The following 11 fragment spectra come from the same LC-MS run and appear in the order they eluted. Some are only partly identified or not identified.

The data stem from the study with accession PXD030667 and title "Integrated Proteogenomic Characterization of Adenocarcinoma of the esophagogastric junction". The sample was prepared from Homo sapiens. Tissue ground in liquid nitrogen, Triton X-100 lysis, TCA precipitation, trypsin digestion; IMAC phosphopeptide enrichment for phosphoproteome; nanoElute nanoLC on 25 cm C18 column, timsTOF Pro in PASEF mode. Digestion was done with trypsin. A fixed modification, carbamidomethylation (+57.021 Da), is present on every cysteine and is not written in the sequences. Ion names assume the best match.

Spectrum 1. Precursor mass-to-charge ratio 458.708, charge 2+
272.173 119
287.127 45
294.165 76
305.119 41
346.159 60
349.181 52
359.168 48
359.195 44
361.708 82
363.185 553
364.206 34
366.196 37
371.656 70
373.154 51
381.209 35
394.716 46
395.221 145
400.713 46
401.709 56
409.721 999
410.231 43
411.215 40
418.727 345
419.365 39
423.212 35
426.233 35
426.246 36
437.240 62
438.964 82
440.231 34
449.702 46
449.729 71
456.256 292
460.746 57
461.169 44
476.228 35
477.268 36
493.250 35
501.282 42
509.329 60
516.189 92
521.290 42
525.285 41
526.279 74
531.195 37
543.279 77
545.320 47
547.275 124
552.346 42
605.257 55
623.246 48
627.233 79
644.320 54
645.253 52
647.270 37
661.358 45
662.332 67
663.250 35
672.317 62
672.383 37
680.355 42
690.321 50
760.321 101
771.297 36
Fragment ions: 272.173: y2, 456.256: y4, 623.246: y5, 760.321: y6, 294.165: b2, 461.169: b3, 645.253: b5, 371.656: b6^2, 525.285: y5-H3PO4, 662.332: y6-H3PO4, 363.185: b3-H3PO4, 547.275: b5-H3PO4, 627.233: b5-H2O, 644.320: b6-H3PO4, 409.721: prec-H3PO4^2, 449.702: prec-H2O^2
Best hit: RHS(ph)PSPR - 60%; alternatively anything else - 40%

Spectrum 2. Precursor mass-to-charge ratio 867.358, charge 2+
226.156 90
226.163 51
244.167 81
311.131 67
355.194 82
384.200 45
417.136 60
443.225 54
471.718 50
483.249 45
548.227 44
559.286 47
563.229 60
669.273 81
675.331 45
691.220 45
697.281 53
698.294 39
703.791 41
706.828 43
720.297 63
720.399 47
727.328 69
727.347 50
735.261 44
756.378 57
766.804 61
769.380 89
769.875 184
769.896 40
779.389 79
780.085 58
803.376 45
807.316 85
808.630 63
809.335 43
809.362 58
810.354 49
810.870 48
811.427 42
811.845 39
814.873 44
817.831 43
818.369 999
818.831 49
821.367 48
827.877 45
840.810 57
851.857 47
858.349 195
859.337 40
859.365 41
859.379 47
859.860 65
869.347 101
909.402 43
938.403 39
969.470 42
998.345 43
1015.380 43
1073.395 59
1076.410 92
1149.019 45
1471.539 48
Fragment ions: 244.167: y2, 909.402: y7, 1076.410: y8, 938.403: b7, 226.156: y2-H2O, 355.194: y3-H2O, 483.249: y4-H2O, 811.427: y7-H3PO4, 727.328: b6-H3PO4, 807.316: b6-H2O, 818.369: prec-H3PO4^2, 858.349: prec-H2O^2
Best hit: REDEKS(ph)IQS(ph)QEPK - 90%
Chemical formula: C64H110N20O32P2 | Bonds covered: 4 of 12

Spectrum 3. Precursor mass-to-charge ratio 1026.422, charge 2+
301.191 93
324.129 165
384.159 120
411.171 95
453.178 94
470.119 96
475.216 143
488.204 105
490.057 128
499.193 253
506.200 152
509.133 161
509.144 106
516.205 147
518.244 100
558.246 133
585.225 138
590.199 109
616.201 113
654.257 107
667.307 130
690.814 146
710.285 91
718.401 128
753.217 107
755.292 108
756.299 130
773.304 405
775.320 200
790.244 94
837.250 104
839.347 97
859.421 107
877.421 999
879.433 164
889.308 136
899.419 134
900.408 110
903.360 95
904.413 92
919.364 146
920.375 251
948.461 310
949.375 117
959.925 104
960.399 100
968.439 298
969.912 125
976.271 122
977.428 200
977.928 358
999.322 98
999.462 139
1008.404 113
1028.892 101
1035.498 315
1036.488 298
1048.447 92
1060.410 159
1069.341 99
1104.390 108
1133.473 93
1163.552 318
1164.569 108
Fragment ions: 877.421: y9, 948.461: y10, 1035.498: y11, 518.244: y11^2, 1163.552: y12, 899.419: y19^2, 889.308: b9, 1104.390: b11, 859.421: y9-H2O, 667.307: y14-H2O^2, 509.144: b5-H2O, 516.205: b6-H3PO4, 919.364: b10-H3PO4, 999.322: b10-H2O, 977.428: prec-H3PO4^2, 977.928: prec-H3PO4^2+i
Best hit: S(ph)SQGSSSSTQSAPSETASASK - 30%; alternatively SS(ph)QGSSSSTQSAPSETASASK - 15%; alternatively SSQGS(ph)SSSTQSAPSETASASK - 10%; alternatively SSQGSSSS(ph)TQSAPSETASASK - 10%; alternatively anything else - 35%

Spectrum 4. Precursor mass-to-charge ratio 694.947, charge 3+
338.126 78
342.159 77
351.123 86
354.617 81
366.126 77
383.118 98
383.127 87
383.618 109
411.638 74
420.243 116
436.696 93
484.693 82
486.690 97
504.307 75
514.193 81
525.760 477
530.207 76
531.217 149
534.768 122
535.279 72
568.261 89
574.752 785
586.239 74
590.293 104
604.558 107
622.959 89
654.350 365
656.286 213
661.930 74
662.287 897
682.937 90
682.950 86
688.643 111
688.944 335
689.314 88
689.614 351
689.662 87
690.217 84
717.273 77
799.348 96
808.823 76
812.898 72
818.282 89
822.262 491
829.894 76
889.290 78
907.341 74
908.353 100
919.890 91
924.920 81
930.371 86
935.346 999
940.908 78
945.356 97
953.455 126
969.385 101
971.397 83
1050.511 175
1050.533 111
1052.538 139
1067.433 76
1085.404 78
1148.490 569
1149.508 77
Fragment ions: 420.243: y4, 654.350: y6, 1148.490: y10, 574.752: y10^2, 354.617: b5^2, 383.127: b6^2, 822.262: b7, 411.638: b7^2, 935.346: b8, 953.455: y9-H3PO4, 1050.511: y10-H3PO4, 525.760: y10-H3PO4^2, 799.348: y15-H3PO4^2, 690.217: b5-H2O, 919.890: b17-H3PO4^2, 662.287: prec-H3PO4^3, 688.944: prec-H2O^3
Best hit: HSYCCGGLPTES(ph)PHSSVK - 95%
Chemical formula: C83H128N25O32PS2 | Bonds covered: 6 of 17

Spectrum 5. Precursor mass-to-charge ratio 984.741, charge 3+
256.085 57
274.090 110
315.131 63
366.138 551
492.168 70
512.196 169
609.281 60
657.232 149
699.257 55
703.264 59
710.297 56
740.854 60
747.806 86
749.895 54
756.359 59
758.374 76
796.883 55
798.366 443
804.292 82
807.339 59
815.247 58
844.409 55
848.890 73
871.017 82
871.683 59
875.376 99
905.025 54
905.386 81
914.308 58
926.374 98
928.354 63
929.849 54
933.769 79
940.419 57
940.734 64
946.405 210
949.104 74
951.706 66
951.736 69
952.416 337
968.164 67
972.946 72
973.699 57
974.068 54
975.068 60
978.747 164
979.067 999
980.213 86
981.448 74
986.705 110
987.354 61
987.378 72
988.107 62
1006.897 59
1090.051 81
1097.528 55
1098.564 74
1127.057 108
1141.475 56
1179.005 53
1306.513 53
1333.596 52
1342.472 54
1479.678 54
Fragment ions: 928.354: y17^2, 1097.528: b10, 609.281: b6-NH3, 978.747: prec-H2O^3, 979.067: prec-NH3^3
Best hit: QITGPEEADRPPSMSSHDTAS(ph)PAAPS(ph)R - 15%; alternatively QITGPEEADRPPS(ph)MS(ph)SHDTASPAAPSR - 5%; alternatively QITGPEEADRPPS(ph)MSS(ph)HDTASPAAPSR - 5%; alternatively QITGPEEADRPPSMSSHDT(ph)AS(ph)PAAPSR - 5%; alternatively anything else - 70%

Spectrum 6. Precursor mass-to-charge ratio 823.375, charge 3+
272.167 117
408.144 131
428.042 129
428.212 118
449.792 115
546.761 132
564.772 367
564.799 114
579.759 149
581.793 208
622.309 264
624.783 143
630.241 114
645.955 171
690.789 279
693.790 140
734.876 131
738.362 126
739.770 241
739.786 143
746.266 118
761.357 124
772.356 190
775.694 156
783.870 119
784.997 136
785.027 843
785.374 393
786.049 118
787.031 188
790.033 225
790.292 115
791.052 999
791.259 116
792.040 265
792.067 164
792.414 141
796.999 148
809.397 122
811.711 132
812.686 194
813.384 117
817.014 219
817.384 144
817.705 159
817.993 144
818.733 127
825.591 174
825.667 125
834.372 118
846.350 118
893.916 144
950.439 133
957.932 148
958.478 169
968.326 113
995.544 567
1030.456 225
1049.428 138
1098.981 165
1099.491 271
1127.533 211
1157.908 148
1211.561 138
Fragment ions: 272.167: y2, 1127.533: y10, 950.439: b8, 783.870: b13^2, 1098.981: b19^2, 622.309: b11-H3PO4^2, 734.876: b13-H3PO4^2, 817.384: prec-H2O^3, 817.705: prec-NH3^3, 1099.491: b19^2+i
Best hit: DPALCQHKPLT(ph)PQGDELSEPR - 60%; alternatively anything else - 40%

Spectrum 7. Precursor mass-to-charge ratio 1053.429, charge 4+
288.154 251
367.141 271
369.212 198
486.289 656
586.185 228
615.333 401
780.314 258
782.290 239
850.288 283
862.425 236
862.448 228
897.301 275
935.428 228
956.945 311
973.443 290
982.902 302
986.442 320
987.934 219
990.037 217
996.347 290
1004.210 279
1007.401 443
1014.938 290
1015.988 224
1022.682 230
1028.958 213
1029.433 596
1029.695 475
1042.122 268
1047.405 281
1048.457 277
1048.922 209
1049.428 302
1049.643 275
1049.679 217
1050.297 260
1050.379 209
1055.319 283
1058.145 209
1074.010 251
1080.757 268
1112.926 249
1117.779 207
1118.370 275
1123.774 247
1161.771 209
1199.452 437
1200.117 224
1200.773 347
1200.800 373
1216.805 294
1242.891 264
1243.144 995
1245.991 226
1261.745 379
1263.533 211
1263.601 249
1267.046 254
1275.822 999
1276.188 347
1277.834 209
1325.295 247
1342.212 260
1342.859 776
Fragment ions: 862.448: y7, 1199.452: y31^3, 1342.212: y35^3, 288.154: b3, 486.289: b5, 615.333: b6, 369.212: b4-H2O, 1048.922: prec-H2O^4
Best hit: SVTVVEDDEDEDGDDLLHHHHGSHCSSS(ph)GDPAEYNLR - 25%; alternatively SVTVVEDDEDEDGDDLLHHHHGSHCSS(ph)SGDPAEYNLR - 20%; alternatively SVTVVEDDEDEDGDDLLHHHHGSHCS(ph)SSGDPAEYNLR - 10%; alternatively anything else - 45%

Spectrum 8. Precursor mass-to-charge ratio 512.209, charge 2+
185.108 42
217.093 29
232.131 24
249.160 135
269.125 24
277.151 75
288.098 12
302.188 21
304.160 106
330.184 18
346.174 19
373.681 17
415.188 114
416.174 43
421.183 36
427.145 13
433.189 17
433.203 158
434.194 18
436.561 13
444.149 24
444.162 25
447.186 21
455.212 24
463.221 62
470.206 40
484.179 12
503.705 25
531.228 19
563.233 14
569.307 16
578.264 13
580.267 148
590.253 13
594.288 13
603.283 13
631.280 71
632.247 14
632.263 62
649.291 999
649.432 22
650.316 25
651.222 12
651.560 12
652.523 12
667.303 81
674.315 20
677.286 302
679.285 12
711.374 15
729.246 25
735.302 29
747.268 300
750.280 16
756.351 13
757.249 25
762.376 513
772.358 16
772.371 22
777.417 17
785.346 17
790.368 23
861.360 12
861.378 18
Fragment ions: 304.160: y2, 433.203: y3, 580.267: y4, 747.268: y5, 277.151: b2, 444.149: b3, 415.188: y3-H2O, 416.174: y3-NH3, 563.233: y4-NH3, 649.291: y5-H3PO4, 729.246: y5-H2O, 762.376: y6-H3PO4, 346.174: b3-H3PO4, 249.160: a2, 463.221: prec-H3PO4^2, 503.705: prec-NH3^2
Best hit: YIS(ph)FEER - 99%
Chemical formula: C43H63N10O17P | Bonds covered: 4 of 6

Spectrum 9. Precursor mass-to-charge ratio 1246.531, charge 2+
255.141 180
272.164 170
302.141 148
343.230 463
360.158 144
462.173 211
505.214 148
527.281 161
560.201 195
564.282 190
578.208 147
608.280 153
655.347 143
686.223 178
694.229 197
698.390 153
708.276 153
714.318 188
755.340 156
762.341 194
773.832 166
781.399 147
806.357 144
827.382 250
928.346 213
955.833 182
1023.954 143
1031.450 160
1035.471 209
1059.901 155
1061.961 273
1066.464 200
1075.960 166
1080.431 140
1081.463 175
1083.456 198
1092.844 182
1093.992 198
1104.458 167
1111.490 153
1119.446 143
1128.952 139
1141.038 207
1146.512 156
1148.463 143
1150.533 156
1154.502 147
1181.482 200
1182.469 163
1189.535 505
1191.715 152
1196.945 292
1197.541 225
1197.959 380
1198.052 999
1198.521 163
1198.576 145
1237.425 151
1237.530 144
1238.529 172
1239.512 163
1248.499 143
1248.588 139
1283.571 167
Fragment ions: 343.230: y3, 928.346: b8, 708.276: b6-H2O, 1197.541: prec-H3PO4^2, 1237.530: prec-H2O^2
Best hit: DLSRSS(ph)DSEEAFETPESTTPVK - 15%; alternatively DLS(ph)RSSDSEEAFETPESTTPVK - 10%; alternatively DLSRS(ph)SDSEEAFETPESTTPVK - 10%; alternatively DLSRSSDSEEAFETPESTT(ph)PVK - 5%; alternatively anything else - 60%

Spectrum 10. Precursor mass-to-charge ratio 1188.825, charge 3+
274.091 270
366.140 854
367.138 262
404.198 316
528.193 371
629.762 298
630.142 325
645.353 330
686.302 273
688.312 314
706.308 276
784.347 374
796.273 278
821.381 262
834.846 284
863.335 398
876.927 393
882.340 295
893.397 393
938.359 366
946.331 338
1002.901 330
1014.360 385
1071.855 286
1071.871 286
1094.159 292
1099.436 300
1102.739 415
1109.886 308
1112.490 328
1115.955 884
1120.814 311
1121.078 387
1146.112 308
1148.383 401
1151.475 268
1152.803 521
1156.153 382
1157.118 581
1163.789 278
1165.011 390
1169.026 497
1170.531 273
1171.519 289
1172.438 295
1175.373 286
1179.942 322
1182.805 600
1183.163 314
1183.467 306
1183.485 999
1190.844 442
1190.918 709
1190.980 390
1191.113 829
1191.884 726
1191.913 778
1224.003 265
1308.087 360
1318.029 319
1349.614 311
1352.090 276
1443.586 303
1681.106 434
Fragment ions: 629.762: y12^2, 686.302: y13^2, 1115.955: y21^2, 863.335: b8, 834.846: y16-NH3^2, 1156.153: prec-H3PO4^3, 1182.805: prec-H2O^3, 1183.163: prec-NH3^3
Best hit: SALMDESEDSGVIPGS(ph)HSENALHASEEEEGEGGK - 25%; alternatively SALMDESEDSGVIPGSHS(ph)ENALHASEEEEGEGGK - 20%; alternatively S(ph)ALMDESEDSGVIPGSHSENALHASEEEEGEGGK - 10%; alternatively SALMDESEDSGVIPGSHSENALHAS(ph)EEEEGEGGK - 5%; alternatively anything else - 40%

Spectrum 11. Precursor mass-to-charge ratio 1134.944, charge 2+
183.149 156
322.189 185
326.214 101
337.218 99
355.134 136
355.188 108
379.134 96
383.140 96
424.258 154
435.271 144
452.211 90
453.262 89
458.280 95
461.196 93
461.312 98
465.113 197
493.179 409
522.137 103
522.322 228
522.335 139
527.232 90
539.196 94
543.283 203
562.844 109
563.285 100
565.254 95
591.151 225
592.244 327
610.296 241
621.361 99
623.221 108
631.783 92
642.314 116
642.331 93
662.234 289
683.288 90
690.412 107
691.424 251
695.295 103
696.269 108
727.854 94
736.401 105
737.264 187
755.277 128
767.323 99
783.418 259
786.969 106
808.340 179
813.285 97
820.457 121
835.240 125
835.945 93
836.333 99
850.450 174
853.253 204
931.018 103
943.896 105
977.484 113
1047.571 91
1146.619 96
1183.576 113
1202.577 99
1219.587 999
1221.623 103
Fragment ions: 322.189: y2, 435.271: y3, 621.361: y5, 736.401: y6, 1219.587: y10, 610.296: y10^2, 1202.577: y10-NH3, 853.253: b10-H3PO4
Best hit: (ac)-AMSS(ph)GGS(ph)GGGVPEQEDSVLFR - 50%; alternatively (ac)-AMS(ph)SGGS(ph)GGGVPEQEDSVLFR - 20%; alternatively (ac)-AMS(ph)S(ph)GGSGGGVPEQEDSVLFR - 15%